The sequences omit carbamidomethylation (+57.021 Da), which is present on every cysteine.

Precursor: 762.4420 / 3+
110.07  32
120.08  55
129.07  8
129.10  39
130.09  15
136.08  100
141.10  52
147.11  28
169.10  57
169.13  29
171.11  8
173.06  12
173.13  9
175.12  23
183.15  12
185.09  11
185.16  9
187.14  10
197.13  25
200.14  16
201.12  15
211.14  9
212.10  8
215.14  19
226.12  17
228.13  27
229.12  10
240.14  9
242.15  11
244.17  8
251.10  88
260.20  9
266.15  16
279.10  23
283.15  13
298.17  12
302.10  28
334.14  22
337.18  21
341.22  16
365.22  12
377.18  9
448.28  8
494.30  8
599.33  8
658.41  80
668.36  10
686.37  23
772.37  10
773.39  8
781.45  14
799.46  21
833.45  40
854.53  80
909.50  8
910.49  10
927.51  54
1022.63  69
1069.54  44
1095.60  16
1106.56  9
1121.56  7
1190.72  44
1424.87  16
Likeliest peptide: KLDELSIQPAPAPAPVPISTIK
ID confidence: near certain, 99%
Lower-ranked matches: none found
Mods: none; Precursor mass error: -0.0 ppm; Backbone bonds with an ion: 11 of 21; Protein: Condensin complex subunit 3 isoform X1 (LOC118274883, A0A9R0DT66); Residues: 536-557; Protein's organism: Spodoptera frugiperda; Observed mass: 2284.304 Da; Residues whose order the peaks leave open: K1-L5, P9-A10, P11-A12, P13-A14, P15-V16, P17-I18, S19-T20
Explained peaks: y1 (147.11), y2 (260.20), y4 (448.28), y6 (658.41), y8 (854.53), y10 (1022.63), y12 (1190.72), b5 (599.33), b6 (686.37), b7 (799.46), b8 (927.51), b10 (1095.60), y1-H2O (129.10), y1-NH3 (130.09), b6-H2O (668.36), b7-H2O (781.45), b8-H2O (909.50), b8-NH3 (910.49), APA internal (240.14), PAP internal (266.15), PIS internal (298.17), PAPA internal (337.18), PAPV internal (365.22), PVPIS internal (494.30)

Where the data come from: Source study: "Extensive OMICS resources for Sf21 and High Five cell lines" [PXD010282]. The study covers Spodoptera frugiperda and Trichoplusia ni. Conditions of this sample: strain: Sf21; material: cells; extract: tryptic peptides, high pH reversed-phase prefractionated; method: MaxQuant Andromeda peak list, HCD FTMS. Proteins were digested with trypsin. Processing: isotope clusters collapsed and converted to charge 1; other peaks left as measured.